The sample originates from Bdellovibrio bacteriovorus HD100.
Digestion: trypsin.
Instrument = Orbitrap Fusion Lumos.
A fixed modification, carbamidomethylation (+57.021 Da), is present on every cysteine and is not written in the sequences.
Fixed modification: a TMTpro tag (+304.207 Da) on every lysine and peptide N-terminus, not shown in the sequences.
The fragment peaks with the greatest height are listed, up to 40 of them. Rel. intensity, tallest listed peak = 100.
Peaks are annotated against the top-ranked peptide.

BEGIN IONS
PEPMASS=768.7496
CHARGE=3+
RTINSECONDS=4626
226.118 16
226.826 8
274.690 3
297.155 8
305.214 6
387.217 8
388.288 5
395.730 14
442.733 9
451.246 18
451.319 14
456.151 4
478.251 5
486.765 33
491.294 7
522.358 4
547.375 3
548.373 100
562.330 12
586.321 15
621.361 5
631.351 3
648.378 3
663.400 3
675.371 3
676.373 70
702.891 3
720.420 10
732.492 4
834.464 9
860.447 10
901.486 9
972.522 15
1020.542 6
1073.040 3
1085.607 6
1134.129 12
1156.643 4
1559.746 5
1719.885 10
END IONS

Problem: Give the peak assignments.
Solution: 226.118 PQ internal, 274.690 y2^2, 297.155 PQA internal, 305.214 tag ion, 451.319 y1, 491.294 b1, 548.373 y2, 562.330 b2, 648.378 a3, 663.400 y3, 676.373 b3, 720.420 y4, 834.464 y5, 901.486 b5, 972.522 b6, 1020.542 y6, 1085.607 b7, 1156.643 b8

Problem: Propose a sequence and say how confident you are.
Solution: WANPQALAQWNGDPK [99%]